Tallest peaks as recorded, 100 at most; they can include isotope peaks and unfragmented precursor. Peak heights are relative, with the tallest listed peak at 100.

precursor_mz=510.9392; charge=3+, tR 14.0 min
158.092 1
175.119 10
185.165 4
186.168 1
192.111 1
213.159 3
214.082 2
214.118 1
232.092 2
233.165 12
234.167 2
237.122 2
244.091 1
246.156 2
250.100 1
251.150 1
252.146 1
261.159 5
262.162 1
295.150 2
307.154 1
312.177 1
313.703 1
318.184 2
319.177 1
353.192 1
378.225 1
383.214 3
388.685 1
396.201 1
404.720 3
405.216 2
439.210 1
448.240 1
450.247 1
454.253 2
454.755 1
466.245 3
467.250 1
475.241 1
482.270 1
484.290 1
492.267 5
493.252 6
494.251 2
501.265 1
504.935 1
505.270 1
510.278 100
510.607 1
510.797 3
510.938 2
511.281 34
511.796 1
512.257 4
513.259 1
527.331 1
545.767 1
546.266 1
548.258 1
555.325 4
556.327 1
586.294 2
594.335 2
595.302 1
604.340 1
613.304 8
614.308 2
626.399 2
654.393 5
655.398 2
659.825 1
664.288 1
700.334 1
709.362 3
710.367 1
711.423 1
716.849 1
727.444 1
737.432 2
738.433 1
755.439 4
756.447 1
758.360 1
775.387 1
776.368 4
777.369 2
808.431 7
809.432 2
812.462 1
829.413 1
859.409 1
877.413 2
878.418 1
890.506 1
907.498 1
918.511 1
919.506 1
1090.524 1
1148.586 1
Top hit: VIRDAVTYTEHAR
ID confidence: confident, 99%
Close rivals: n/a
Modifications: none; Elemental formula: C66H107N21O21; Theoretical neutral mass: 1529.7950 Da; Error: +0.5 ppm; Neutral mass: 1529.796 Da; Cleavage: one end was not made by the enzyme; Stretches of unproven order: V1-I2, R3-D4, T9-E10
Labelled peaks: 158.092 = y1-NH3; 175.119 = y1; 185.165 = a2; 186.168 = a2+i; 192.111 = y3^2; 213.159 = b2; 246.156 = y2; 307.154 = y5^2; 378.225 = b7^2; 383.214 = y3; 388.685 = y6^2; 439.210 = y7^2; 484.290 = b4; 504.935 = precursor-H2O^3; 505.270 = precursor-H2O^3+i; 510.938 = precursor^3; 527.331 = a5; 555.325 = b5; 556.327 = b5+i; 595.302 = y5-H2O; 613.304 = y5; 614.308 = y5+i; 626.399 = a6; 654.393 = b6; 655.398 = b6+i; 659.825 = y11^2; 727.444 = a7; 737.432 = b7-H2O; 738.433 = b7-H2O+i; 755.439 = b7; 756.447 = b7+i; 758.360 = y6-H2O; 776.368 = y6; 777.369 = y6+i; 859.409 = y7-H2O; 877.413 = y7; 878.418 = y7+i; 890.506 = a8; 918.511 = b8; 919.506 = b8+i; 1148.586 = b10

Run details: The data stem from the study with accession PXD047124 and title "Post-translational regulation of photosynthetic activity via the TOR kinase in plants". Derived from Nicotiana benthamiana. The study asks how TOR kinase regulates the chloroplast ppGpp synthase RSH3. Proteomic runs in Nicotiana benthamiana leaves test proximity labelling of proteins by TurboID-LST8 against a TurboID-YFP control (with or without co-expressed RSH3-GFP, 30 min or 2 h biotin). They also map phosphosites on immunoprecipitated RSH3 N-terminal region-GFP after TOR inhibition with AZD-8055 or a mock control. Sample conditions: material: leaf; treatment: vehicle (DMSO). Protease for the digest: trypsin. The measurements used Q Exactive as the mass spectrometer and HCD for fragmentation.